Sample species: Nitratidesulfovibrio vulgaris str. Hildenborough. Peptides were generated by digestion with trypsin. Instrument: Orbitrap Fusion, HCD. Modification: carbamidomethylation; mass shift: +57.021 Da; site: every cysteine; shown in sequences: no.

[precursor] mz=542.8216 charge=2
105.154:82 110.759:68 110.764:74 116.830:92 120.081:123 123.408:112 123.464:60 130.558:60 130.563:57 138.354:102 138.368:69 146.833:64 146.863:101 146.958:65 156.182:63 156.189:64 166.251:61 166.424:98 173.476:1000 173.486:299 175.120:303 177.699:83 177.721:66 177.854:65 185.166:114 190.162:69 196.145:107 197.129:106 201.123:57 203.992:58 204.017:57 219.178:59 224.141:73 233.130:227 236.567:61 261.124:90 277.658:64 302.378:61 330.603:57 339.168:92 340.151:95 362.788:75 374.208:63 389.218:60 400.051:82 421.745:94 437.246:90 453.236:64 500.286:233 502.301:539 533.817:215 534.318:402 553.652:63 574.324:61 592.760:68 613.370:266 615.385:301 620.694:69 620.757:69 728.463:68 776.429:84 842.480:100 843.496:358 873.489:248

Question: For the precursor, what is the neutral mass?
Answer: Multiplying (m/z − 1.00728) by 2 gives a neutral mass of 1083.629 Da.

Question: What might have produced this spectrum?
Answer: {"QLDLILVDR": "99%"}

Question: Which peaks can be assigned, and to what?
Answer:
ion	m/z
y1 +R	175.120
y3 +VD	389.218
y4 +L	502.301
y5 +I	615.385
y6 +L	728.463
y7 +D	843.496
b2-H2O	224.141
b3-H2O	339.168
b3-NH3	340.151
b4-NH3	453.236
parent-H2O++	533.817

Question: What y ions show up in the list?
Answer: y1, y3, y4, y5, y6 and y7.

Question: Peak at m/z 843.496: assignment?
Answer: It is y7 at m/z 843.496: the last 7 residues (DLILVDR), charge 1+.

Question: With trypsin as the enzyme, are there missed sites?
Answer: None were missed.